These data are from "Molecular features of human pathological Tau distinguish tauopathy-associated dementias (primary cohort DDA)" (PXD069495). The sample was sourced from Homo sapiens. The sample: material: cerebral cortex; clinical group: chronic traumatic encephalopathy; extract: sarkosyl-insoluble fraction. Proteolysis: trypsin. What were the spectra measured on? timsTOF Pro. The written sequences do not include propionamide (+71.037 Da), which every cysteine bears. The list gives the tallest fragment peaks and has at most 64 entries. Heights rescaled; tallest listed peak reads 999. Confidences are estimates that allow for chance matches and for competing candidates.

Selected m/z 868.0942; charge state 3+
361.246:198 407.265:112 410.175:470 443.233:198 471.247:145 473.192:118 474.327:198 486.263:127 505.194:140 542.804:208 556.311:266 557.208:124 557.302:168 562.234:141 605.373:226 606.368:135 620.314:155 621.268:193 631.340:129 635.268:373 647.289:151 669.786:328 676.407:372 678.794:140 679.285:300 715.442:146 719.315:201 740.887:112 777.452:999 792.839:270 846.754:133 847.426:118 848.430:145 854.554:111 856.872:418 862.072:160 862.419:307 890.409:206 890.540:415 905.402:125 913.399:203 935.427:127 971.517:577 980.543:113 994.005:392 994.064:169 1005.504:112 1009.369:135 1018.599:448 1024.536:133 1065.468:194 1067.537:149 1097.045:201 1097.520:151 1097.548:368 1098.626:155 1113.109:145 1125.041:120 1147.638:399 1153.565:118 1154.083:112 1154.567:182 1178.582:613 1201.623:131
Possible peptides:
1. VM[+15.9949]YM[+15.9949]GEEHLFSVEQITAMLLTK - 99%
Modifications: oxidation on M2 and oxidation on M4
Chemical formula: C115H184N26O36S3
From protein: Heat shock protein 105 kDa (HSPH1, Q92598)
Location: 103-124
Organism: Homo sapiens
Order not shown by the fragments: V1-M2, G5-H8, L9-F10, L20-K22
Fragment assignments: [(361.246, "y3"), (410.175, "b3"), (474.327, "y4"), (505.194, "b8++"), (557.208, "b4"), (605.373, "y5"), (635.268, "b10++"), (669.786, "b11-H2O++"), (676.407, "y6"), (678.794, "b11++"), (719.315, "b12-H2O++"), (777.452, "y7"), (792.839, "b13++"), (846.754, "precursor-CH4SO+++"), (856.872, "b14++"), (862.072, "precursor-H2O+++"), (862.419, "precursor-NH3+++"), (890.540, "y8"), (913.399, "b15++"), (1009.369, "b8"), (1018.599, "y9"), (1097.045, "y19++"), (1097.548, "y19++ isotope"), (1147.638, "y10"), (1178.582, "y20++")]